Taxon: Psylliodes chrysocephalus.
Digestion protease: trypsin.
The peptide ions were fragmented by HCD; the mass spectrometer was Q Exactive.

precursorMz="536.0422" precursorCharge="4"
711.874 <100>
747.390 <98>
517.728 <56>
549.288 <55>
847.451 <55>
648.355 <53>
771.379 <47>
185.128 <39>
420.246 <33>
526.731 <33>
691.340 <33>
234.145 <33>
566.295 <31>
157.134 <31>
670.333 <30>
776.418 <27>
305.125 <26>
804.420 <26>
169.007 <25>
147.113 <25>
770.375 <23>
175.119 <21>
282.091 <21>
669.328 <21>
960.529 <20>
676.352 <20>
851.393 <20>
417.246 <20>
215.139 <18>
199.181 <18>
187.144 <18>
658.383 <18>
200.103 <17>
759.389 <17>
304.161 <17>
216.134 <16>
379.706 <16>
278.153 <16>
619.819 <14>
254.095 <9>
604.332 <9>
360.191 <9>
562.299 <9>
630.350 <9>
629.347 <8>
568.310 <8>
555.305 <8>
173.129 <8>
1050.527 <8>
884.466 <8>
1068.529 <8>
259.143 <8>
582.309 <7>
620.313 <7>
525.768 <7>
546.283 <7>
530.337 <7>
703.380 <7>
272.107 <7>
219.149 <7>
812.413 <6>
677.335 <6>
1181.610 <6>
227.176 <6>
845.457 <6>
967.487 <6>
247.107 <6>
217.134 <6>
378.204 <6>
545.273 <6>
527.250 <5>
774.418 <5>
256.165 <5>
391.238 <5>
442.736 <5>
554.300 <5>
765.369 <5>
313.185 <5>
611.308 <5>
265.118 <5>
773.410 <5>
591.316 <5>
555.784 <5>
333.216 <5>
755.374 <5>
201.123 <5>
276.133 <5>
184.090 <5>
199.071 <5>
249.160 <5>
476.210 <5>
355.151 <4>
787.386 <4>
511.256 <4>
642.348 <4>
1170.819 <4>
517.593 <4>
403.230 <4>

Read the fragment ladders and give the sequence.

At charge 4+, a precursor m/z of 536.0422 gives a neutral mass of 2140.140 Da.

y series, C-terminal end first, starting from the mass of water plus a proton (19.018):
y1 147.113: +128.095 = K
y2 234.145: +87.032 = S
y3 333.216: +99.071 = V
y4 420.246: +87.030 = S
y5 549.288: +129.042 = E
y6 648.355: +99.067 = V
y7 776.418: +128.063 = Q
y8 847.451: +71.033 = A
y9 960.529: +113.078 = L/I
Subtracting the last y ion from MH+: 1180.62 = residues not identified by this step

b series, read from the N-terminus, beginning at a proton (1.007):
b2 216.134: +215.127 = a gap consistent with K + S
b ion 562.299: +346.165 = residues not identified by this step
b ion 691.340: +129.041 = E
b ion 804.420: +113.080 = L/I
b ion 967.487: +163.067 = Y
b ion 1068.529: +101.042 = T
b ion 1181.610: +113.081 = L/I

From these steps alone: {215.127}{346.165}ELYTLLAQVESVSK. Each L may be isoleucine.

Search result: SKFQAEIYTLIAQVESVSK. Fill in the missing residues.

215.127: SK, 215.127 by calculation
346.165: FQA, 346.164 by calculation
Its calculated mass is 2140.142 Da, and the precursor gives 2140.140.

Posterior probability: 0.99
Annotated peaks: y1 at 147.113 | y2 at 234.145 | y3 at 333.216 | y4 at 420.246 | y5 at 549.288 | y6 at 648.355 | y7 at 776.418 | y8 at 847.451 | y9 at 960.529 | b2 at 216.134 | b5 at 562.299 | b6 at 691.340 | b7 at 804.420 | b8 at 967.487 | b9 at 1068.529 | b10 at 1181.610 | b10^2+ at 591.316 | y6-H2O at 630.350 | y7-NH3 at 759.389 | y7-H2O^2+ at 379.706 | b5-NH3 at 545.273 | b7-NH3 at 787.386 | b9-H2O at 1050.527 | b9-H2O^2+ at 525.768 | b10-H2O^2+ at 582.309 | IAQ internal at 313.185 | IYT-H2O internal at 360.191 | IYT internal at 378.204 | FQAE internal at 476.210